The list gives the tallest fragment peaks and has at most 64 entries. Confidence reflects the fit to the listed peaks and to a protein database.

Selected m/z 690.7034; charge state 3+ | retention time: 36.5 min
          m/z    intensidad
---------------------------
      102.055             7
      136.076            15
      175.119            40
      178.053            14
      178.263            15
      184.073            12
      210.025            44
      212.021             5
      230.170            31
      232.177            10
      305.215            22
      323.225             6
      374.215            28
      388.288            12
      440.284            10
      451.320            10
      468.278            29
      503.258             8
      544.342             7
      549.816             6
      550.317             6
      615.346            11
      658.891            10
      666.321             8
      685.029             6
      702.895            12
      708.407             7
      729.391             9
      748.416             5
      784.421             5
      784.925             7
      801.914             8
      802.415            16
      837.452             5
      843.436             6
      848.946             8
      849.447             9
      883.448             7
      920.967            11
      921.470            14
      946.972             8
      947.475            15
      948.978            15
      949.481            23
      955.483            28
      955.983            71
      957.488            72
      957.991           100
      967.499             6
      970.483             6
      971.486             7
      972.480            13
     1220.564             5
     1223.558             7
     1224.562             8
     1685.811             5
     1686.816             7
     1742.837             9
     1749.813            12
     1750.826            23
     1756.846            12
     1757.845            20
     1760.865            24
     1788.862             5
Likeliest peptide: (tmtpro)-YFNNEK(tmtpro)YEAQR [almost certain]
Monoisotopic mass: 2069.0827 Da
Backbone bonds with an ion: 9 of 10
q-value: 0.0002
Protein: Iron-sulfur clusters transporter ABCB7, mitochondrial (Abcb7, Q61102)
Species: Mus musculus
Neutral mass: 2069.088 Da
Order not fixed by the main ion series: A9-Q10
Ion assignments:
imm E: 102.055
imm Y: 136.076
y1: 175.119
cleaved tag: 305.215
y3: 374.215
a1: 440.284
b1: 468.278
y4: 503.258
y6²⁺: 549.816
y6²⁺ M+1: 550.317
b2: 615.346
y5: 666.321
parent-NH3³⁺: 685.029
b6²⁺: 702.895
b3: 729.391
b7²⁺: 784.421
b7²⁺ M+1: 784.925
y10²⁺: 801.914
b4: 843.436
b8²⁺: 848.946
b8²⁺ M+1: 849.447
b5: 972.480

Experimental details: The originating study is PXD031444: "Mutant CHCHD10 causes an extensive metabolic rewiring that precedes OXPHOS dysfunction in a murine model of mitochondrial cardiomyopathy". Sample species: Mus musculus. Conditions of this sample: material: heart. The digestion used trypsin. Instrument and fragmentation method: Orbitrap Fusion Lumos, HCD.